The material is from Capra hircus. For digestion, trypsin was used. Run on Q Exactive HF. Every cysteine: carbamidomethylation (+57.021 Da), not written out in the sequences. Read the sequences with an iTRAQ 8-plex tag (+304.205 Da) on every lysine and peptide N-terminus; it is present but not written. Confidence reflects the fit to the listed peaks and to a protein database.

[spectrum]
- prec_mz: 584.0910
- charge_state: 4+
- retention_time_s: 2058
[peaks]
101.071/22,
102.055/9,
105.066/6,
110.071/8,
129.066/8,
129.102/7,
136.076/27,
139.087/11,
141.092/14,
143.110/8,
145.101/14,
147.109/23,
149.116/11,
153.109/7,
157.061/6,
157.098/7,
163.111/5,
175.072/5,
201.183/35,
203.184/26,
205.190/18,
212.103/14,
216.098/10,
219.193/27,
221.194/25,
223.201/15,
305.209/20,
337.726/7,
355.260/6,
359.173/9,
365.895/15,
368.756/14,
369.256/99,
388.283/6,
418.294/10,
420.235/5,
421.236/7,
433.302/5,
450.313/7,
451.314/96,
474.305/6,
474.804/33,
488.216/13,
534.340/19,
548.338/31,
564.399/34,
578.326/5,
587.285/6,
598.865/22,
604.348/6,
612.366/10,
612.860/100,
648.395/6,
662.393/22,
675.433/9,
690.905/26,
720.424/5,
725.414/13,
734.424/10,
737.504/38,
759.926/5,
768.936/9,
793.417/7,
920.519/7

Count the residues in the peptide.
It has 13 residues.

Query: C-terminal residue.
The residue is lysine (K).

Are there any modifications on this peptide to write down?
No modifications to list.

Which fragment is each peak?
immonium Q 101.071
immonium E 102.055
internal VG-CO 129.102
internal SS-H2O 157.061
internal VG 157.098
internal SS 175.072
internal PN 212.103
internal SQ 216.098
cleaved tag 305.209
b1²⁺ 369.256
y1-H2O 433.302
y1 451.314
b3²⁺ 474.804
b4²⁺ 548.338
y2 564.399
b5-NH3²⁺ 604.348
b5²⁺ 612.860
b6²⁺ 662.393
y3-NH3 675.433
b7²⁺ 690.905
b8-H2O²⁺ 725.414
b8²⁺ 734.424
b1 737.504
b9-H2O²⁺ 768.936

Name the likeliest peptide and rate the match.
- KPNFEVGSSSQLK (99%)